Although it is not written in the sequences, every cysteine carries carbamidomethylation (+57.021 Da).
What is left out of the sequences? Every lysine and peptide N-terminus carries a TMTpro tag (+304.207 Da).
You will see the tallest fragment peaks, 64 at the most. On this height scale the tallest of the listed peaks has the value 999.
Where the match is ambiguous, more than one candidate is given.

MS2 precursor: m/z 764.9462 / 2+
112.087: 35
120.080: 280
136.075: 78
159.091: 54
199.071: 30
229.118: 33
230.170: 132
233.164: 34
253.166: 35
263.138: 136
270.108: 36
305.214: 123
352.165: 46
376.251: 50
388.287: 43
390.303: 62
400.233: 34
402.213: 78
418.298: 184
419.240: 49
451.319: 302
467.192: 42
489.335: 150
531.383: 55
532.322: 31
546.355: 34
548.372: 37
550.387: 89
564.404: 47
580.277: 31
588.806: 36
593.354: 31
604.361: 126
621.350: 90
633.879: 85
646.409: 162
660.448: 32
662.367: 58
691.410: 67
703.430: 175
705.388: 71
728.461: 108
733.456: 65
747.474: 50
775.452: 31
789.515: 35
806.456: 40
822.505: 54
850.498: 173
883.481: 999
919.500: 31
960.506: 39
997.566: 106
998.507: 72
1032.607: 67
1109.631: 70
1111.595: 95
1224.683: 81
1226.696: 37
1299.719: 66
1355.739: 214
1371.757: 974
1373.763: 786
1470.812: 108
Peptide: LLDGFFIRPF
How sure: high
PTMs: only the fixed ones; Chemical formula: C70[13C]7H114N14[15N]2O16; Precursor error: +0.3 ppm; Explained intensity: 41%; Bond coverage: 8 of 9; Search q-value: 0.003; Neutral mass: 1527.878 Da; Cleavage: one end was not made by the enzyme; Order taken from the database: P9-F10
Fragment ions:
112.087: 35 (immonium R-NH3)
120.080: 280 (immonium F)
136.075: 78 (?)
159.091: 54 (?)
199.071: 30 (?)
229.118: 33 (?)
230.170: 132 (?)
233.164: 34 (?)
253.166: 35 (?)
263.138: 136 (y2)
270.108: 36 (?)
305.214: 123 (whole tag)
352.165: 46 (int. GFF)
376.251: 50 (?)
388.287: 43 (?)
390.303: 62 (a1)
400.233: 34 (?)
402.213: 78 (y3-NH3)
418.298: 184 (b1)
419.240: 49 (y3)
451.319: 302 (?)
467.192: 42 (int. DGFF)
489.335: 150 (?)
531.383: 55 (b2)
532.322: 31 (y4)
546.355: 34 (?)
548.372: 37 (?)
550.387: 89 (?)
564.404: 47 (?)
580.277: 31 (?)
588.806: 36 (?)
593.354: 31 (?)
604.361: 126 (?)
621.350: 90 (?)
633.879: 85 (b8(2+))
646.409: 162 (b3)
660.448: 32 (?)
662.367: 58 (y5-NH3)
691.410: 67 (?)
703.430: 175 (b4)
705.388: 71 (?)
728.461: 108 (?)
733.456: 65 (?)
747.474: 50 (?)
775.452: 31 (?)
789.515: 35 (?)
806.456: 40 (?)
822.505: 54 (a5)
850.498: 173 (b5)
883.481: 999 (y7)
919.500: 31 (?)
960.506: 39 (?)
997.566: 106 (b6)
998.507: 72 (y8)
1032.607: 67 (?)
1109.631: 70 (?)
1111.595: 95 (y9)
1224.683: 81 (?)
1226.696: 37 (?)
1299.719: 66 (?)
1355.739: 214 (?)
1371.757: 974 (?)
1373.763: 786 (?)
1470.812: 108 (?)

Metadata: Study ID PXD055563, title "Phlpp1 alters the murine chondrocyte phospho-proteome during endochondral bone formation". Organism: Mus musculus. The sample: material: chondrocytes; extract: total protein (unenriched); fraction: 04. Digested with trypsin. Spectra were acquired on Orbitrap Fusion Lumos.